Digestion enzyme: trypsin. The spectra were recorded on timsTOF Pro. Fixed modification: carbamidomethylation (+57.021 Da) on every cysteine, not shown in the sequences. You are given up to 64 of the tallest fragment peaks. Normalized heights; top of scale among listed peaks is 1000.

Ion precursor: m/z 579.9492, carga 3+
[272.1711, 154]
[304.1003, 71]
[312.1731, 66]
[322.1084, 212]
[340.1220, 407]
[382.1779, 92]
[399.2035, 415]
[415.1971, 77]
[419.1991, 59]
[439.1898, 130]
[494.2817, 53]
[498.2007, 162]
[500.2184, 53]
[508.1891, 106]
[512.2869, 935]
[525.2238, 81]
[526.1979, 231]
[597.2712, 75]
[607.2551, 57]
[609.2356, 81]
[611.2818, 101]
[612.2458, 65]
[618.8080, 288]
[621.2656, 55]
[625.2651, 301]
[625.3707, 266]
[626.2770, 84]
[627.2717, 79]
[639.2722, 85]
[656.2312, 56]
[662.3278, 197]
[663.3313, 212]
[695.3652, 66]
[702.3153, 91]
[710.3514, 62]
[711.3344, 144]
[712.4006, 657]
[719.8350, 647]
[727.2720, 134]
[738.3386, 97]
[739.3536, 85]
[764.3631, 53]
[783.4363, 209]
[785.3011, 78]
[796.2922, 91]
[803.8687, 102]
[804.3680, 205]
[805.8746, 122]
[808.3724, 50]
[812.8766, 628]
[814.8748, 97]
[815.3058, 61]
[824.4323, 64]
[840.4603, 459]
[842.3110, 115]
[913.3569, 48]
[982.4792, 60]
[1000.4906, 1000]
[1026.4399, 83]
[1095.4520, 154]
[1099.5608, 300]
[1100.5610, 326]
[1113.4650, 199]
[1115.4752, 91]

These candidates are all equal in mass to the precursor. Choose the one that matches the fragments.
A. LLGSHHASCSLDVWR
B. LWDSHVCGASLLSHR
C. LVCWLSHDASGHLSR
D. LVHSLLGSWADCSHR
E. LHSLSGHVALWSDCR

Answer: B
Per candidate, the matched b and y ions number 1 for A, 16 for B, 2 for C, 3 for D and 1 for E.

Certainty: confident
Marked peaks: 312.1731 y2, 399.2035 y3, 512.2869 y4, 625.3707 y5, 712.4006 y6, 783.4363 y7, 840.4603 y8, 1000.4906 y9, 1099.5608 y10, 618.8080 y11²⁺, 662.3278 y12²⁺, 719.8350 y13²⁺, 812.8766 y14²⁺, 415.1971 b3, 639.2722 b5, 738.3386 b6, 1026.4399 b9, 1113.4650 b10, 382.1779 y3-NH3, 494.2817 y4-H2O, 695.3652 y6-NH3, 982.4792 y9-H2O, 711.3344 y13-NH3²⁺, 803.8687 y14-H2O²⁺, 804.3680 y14-NH3²⁺, 621.2656 b5-H2O, 1095.4520 b10-H2O, 272.1711 a2, 611.2818 a5, 710.3514 a6, 322.1084 internal DSH-H2O, 340.1220 internal DSH, 439.1898 internal DSHV, 526.1979 internal WDSH, 1100.5610 y10 13C